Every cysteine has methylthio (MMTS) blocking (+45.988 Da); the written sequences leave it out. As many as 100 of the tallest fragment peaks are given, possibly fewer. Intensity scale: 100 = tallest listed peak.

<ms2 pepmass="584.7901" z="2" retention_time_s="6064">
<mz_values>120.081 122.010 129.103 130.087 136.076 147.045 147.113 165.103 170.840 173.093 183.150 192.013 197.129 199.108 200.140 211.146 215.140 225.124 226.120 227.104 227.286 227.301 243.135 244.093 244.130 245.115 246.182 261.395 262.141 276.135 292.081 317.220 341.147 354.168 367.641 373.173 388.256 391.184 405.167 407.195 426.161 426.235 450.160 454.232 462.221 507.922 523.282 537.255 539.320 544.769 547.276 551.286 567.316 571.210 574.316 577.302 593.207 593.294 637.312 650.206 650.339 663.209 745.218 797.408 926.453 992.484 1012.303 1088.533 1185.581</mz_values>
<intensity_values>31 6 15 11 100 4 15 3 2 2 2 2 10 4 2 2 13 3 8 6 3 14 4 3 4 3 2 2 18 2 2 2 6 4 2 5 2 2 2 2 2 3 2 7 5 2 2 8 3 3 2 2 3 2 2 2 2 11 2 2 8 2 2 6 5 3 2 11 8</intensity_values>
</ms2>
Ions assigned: y1 at 147.113, y2 at 246.182, y3 at 317.220, y4 at 388.256, y5 at 537.255, y6 at 650.339, y7 at 797.408, y8 at 926.453, b2 at 243.135, y1-18 at 129.103, y1-17 at 130.087, b2-18 at 225.124, b3-18 at 354.168, a2 at 215.140, int(CAA) at 292.081, immonium F at 120.081
Peptide call: ELEFLCAAVK, probability 99%
Mods: only the fixed ones
Bond coverage: 8 of 9
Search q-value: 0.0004
Precursor neutral mass: 1167.566 Da
Stretches of unproven order: E1-L2

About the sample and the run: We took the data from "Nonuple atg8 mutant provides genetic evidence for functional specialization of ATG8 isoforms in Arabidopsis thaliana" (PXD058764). Source species: Arabidopsis thaliana. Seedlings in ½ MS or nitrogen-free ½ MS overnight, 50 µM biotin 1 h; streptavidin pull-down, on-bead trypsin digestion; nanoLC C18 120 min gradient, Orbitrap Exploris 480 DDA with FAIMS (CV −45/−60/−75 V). Conditions of this sample: strain: Col-0; material: seedlings, 7-day-old; extract: streptavidin pull-down of biotinylated proteins, on-bead trypsin digest. Enzyme used for proteolysis: trypsin. Mass spectrometer: Orbitrap Exploris 480. Fragmentation method: HCD.